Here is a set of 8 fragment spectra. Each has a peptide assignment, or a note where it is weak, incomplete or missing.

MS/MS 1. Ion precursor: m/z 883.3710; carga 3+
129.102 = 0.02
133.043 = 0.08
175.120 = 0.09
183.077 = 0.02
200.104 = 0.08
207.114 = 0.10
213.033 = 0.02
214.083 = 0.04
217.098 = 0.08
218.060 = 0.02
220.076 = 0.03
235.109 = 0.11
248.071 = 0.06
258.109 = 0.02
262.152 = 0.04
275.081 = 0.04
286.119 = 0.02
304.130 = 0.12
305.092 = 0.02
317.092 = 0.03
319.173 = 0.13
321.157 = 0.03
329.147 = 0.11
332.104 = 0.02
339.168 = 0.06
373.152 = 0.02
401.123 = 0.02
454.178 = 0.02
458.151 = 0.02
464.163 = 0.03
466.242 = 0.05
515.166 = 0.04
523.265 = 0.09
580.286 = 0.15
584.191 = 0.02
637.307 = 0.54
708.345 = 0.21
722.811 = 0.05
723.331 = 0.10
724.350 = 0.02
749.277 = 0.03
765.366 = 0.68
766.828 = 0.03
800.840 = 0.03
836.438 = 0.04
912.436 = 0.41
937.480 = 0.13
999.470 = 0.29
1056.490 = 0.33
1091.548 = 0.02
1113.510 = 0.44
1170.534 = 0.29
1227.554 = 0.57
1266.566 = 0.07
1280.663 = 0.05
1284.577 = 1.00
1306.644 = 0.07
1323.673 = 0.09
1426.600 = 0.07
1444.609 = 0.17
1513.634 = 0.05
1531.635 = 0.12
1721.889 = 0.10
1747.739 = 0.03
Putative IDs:
1) FSAPWC[+57.0215]PPC[+57.0215]QASEEMFSQFADR, probability 60%
Neutral mass: 2647.091 Da
Annotation:
175.120	y1
723.331	y6
235.109	b2
217.098	b2-H2O
207.114	a2
133.043	C(cam) immonium

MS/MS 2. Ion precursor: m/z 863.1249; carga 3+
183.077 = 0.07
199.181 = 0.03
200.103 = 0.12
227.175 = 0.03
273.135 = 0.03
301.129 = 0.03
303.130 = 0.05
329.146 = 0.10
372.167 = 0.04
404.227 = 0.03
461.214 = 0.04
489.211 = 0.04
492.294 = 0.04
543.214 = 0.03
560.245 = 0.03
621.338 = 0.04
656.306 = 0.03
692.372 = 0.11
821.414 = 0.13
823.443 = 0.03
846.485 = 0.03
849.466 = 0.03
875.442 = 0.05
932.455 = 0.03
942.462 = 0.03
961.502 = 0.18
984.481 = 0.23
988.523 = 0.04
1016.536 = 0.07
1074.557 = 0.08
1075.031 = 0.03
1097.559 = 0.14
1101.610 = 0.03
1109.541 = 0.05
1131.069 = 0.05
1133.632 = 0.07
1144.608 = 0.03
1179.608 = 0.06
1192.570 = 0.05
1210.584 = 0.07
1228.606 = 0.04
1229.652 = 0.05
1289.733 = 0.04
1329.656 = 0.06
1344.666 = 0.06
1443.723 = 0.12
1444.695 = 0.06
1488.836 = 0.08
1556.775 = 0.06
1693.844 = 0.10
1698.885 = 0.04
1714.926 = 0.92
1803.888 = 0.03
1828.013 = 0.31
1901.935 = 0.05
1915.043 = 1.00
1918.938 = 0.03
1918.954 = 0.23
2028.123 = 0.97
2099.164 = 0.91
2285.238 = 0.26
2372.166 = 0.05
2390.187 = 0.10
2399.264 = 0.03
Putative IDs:
1) TSNWALSLPEAQRPVFTQVSSLR, probability 90%
PTMs: none
Neutral mass: 2586.353 Da
Annotation:
1133.632	y10
1289.733	y11
1488.836	y13
1714.926	y15
1828.013	y16
1915.043	y17
2028.123	y18
2099.164	y19
2285.238	y20
303.130	b3
489.211	b4
560.245	b5
543.214	b5-NH3
656.306	b6-NH3
461.214	a4
200.103	internal AQ
273.135	internal NW-CO
301.129	internal NW
329.146	internal EAQ
372.167	internal NWA

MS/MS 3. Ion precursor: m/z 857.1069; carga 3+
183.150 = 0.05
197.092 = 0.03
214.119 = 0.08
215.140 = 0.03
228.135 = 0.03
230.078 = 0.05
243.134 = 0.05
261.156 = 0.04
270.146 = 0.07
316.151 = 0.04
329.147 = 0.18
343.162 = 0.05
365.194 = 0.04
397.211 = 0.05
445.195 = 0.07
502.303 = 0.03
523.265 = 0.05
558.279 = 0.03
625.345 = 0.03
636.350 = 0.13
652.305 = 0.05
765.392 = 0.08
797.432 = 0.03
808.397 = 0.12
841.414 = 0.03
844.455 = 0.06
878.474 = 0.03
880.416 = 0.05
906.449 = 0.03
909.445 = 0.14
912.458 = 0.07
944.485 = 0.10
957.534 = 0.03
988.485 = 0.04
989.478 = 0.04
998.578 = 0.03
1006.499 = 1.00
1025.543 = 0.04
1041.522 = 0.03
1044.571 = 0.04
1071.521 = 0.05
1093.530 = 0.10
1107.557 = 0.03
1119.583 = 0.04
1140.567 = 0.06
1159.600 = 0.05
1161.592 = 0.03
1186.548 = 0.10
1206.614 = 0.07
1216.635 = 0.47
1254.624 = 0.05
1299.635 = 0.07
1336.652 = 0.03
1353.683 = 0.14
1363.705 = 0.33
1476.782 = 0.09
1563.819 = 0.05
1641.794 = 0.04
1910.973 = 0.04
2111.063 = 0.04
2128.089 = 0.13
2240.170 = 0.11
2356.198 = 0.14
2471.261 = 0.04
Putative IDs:
1) VNDLDTALNHIFPLPTGDIFSNR, probability 99%
PTMs: none
Neutral mass: 2568.299 Da
Annotation:
523.265	y4
636.350	y5
808.397	y7
909.445	y8
1006.499	y9
1119.583	y10
1216.635	y11
1363.705	y12
1476.782	y13
2128.089	y19
2356.198	y21
214.119	b2
329.147	b3
1093.530	b10
1206.614	b11
1353.683	b12
1563.819	b14
988.485	y9-H2O
989.478	y9-NH3
2111.063	y19-NH3
197.092	b2-NH3
1336.652	b12-NH3
228.135	internal LN
230.078	internal ND
343.162	internal NDL
365.194	internal LNH
445.195	internal DLDT

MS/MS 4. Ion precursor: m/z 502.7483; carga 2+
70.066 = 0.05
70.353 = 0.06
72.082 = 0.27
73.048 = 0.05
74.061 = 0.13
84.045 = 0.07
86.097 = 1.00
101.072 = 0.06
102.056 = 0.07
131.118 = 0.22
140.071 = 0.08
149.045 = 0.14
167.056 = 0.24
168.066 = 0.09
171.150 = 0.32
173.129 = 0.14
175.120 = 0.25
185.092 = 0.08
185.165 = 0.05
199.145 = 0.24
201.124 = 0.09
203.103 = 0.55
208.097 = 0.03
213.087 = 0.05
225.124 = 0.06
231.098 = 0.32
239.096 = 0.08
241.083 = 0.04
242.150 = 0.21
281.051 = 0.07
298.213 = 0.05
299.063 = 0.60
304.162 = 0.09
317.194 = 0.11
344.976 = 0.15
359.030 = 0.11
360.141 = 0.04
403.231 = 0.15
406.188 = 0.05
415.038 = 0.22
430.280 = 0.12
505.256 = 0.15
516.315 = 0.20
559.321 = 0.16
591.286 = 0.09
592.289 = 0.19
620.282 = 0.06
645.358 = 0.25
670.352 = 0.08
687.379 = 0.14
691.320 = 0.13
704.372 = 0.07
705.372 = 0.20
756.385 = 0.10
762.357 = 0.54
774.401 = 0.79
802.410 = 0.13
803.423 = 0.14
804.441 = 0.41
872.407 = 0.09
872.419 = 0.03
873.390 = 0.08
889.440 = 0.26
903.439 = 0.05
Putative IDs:
1) TEEELVER, probability 99%
PTMs: none
Neutral mass: 1003.482 Da
Annotation:
175.120	y1
304.162	y2
403.231	y3
516.315	y4
645.358	y5
774.401	y6
903.439	y7
231.098	b2
360.141	b3
756.385	y6-H2O
213.087	b2-H2O
74.061	a1
203.103	a2
72.082	V immonium
84.045	E-H2O immonium
86.097	L/I immonium
102.056	E immonium

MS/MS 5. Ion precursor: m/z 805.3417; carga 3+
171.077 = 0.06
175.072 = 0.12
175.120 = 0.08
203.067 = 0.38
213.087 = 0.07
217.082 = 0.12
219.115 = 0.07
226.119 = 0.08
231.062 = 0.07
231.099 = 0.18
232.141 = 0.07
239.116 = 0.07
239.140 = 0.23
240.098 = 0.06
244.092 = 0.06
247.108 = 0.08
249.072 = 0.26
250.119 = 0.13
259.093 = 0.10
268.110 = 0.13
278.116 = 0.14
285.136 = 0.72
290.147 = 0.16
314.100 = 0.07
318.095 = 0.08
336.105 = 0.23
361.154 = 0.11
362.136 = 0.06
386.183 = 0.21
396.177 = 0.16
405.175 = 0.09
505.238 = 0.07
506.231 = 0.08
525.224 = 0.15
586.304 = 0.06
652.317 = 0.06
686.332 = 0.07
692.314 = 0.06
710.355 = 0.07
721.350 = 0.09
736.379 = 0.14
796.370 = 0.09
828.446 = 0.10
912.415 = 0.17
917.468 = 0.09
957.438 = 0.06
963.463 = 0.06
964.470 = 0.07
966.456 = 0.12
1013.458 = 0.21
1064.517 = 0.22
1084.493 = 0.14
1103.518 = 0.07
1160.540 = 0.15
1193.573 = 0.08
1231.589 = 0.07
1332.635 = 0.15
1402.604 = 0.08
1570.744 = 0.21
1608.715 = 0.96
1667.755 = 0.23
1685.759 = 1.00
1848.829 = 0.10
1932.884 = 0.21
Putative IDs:
1) FHTLSGGKPQMEGAEDYTESDD, probability 90%
PTMs: none
Neutral mass: 2413.003 Da
Annotation:
249.072	y2
336.105	y3
285.136	b2
386.183	b3
586.304	b5
828.446	b8
721.350	b14(2+)
1570.744	b15
1685.759	b16
1848.829	b17
231.062	y2-H2O
318.095	y3-H2O
1667.755	b16-H2O

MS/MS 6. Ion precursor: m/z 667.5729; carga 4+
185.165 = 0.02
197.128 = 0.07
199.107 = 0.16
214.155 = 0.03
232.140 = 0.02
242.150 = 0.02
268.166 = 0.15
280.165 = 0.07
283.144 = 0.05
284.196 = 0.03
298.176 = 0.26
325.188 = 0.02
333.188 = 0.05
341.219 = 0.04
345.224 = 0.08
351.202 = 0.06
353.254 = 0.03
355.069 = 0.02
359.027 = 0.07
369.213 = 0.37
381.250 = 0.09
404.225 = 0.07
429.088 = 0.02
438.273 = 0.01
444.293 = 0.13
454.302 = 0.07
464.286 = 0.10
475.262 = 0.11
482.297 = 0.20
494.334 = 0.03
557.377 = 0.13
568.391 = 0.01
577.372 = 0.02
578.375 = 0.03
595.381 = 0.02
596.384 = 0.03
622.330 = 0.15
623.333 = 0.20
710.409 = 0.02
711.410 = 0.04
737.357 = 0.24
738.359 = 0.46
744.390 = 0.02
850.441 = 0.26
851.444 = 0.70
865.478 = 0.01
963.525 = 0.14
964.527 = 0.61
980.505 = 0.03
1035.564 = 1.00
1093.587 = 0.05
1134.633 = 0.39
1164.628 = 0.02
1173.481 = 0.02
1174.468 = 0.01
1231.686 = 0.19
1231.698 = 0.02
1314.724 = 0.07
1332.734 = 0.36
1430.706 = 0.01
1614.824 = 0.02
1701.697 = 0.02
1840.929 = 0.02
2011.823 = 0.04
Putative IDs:
1) YFGDENINYDHATLEGGDVLVIGR, probability 60%
Neutral mass: 2666.262 Da
Annotation:
232.140	y2
345.224	y3
444.293	y4
557.377	y5
2011.823	b18
283.144	a2

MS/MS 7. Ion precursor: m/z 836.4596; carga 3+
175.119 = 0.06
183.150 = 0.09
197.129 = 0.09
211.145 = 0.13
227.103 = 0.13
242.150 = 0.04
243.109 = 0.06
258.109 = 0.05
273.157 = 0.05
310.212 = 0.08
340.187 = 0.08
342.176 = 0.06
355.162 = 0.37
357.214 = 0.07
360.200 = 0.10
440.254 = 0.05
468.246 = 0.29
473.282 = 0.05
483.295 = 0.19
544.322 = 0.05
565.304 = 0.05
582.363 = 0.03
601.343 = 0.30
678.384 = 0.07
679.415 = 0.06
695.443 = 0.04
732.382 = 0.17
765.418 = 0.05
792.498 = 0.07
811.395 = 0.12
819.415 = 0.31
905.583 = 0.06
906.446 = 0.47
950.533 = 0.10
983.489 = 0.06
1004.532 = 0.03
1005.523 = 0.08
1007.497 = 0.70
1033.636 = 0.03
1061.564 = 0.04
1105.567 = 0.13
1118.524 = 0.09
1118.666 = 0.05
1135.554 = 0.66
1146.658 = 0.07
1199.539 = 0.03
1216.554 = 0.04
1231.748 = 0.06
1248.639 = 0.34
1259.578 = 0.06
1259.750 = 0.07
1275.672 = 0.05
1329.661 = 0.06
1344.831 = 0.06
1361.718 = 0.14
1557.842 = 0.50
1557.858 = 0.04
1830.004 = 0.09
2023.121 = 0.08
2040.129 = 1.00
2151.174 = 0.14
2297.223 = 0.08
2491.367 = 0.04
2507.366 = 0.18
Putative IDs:
1) LPEQPLSGKPVLIQTSSMGAIGGAR, probability 99%
PTMs: none
Neutral mass: 2506.357 Da
Annotation:
175.119	y1
360.200	y4
473.282	y5
544.322	y6
601.343	y7
732.382	y8
819.415	y9
906.446	y10
1007.497	y11
1135.554	y12
1248.639	y13
1361.718	y14
1557.842	y16
1830.004	y19
2040.129	y21
2297.223	y23
211.145	b2
340.187	b3
468.246	b4
565.304	b5
678.384	b6
765.418	b7
950.533	b9
1146.658	b11
1118.524	y12-NH3
2023.121	y21-NH3
2151.174	y22-NH3
183.150	a2
440.254	a4
1118.666	a11
2507.366	precursor
197.129	internal PV
227.103	internal PE
242.150	internal IQ
258.109	internal EQ
273.157	internal SGK
310.212	internal PVL
355.162	internal PEQ
483.295	internal PLSGK

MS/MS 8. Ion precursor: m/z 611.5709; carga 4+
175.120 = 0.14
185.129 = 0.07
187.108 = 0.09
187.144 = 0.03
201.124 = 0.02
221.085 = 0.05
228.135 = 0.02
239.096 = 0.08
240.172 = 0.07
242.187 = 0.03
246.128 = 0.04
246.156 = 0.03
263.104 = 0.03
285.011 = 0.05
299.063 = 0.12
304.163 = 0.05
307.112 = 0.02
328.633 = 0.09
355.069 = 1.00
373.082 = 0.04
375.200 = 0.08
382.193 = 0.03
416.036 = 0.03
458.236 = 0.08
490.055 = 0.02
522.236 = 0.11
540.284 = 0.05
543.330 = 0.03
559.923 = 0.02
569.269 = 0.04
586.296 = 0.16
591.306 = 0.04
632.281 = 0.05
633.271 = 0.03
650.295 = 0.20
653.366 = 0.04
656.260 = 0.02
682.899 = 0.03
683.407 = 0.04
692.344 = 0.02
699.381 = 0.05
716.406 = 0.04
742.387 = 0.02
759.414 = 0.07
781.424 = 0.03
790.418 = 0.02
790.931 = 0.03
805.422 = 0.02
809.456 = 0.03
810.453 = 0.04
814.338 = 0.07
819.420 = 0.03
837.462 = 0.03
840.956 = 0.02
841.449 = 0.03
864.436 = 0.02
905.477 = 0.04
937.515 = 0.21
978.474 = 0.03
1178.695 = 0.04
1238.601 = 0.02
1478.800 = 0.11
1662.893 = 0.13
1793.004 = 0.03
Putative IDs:
1) AIIKGEAIARPQDDTTLQM[+15.9949]AER, probability 90%
PTMs: oxidation on M19
Neutral mass: 2442.254 Da
Annotation:
175.120	y1
304.163	y2
375.200	y3
522.236	y4
650.295	y5
382.193	y6(2+)
864.436	y7
185.129	b2
683.407	b7
1478.800	b14
840.956	b16(2+)
458.236	y4-CH4SO
586.296	y5-CH4SO
632.281	y5-H2O
633.271	y5-NH3
699.381	y6-CH4SO
781.424	b15-H2O(2+)
1662.893	b16-H2O

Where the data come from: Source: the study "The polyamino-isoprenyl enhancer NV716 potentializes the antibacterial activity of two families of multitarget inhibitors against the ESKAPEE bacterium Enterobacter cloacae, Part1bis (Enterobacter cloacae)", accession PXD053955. Origin (species): Enterobacter cloacae. The study tests whether the membrane-permeabilizing enhancer NV716 lets oxadiazolone (OX) and cyclipostin/cyclophostin (CyC) inhibitors act on Enterobacter cloacae. It identifies their protein targets by click-chemistry activity-based protein profiling. Cultures were treated with alkyne probes iBPyneOX or CyC32yne plus NV716, or DMSO plus NV716 as the control. Biotin-clicked proteins were enriched on streptavidin and compared by label-free quantification. Peptides were produced with trypsin as the protease. The mass spectrometer was Q Exactive Plus. Peaks come from MaxQuant's processed lists, in which most multiply charged fragments are given as 1+.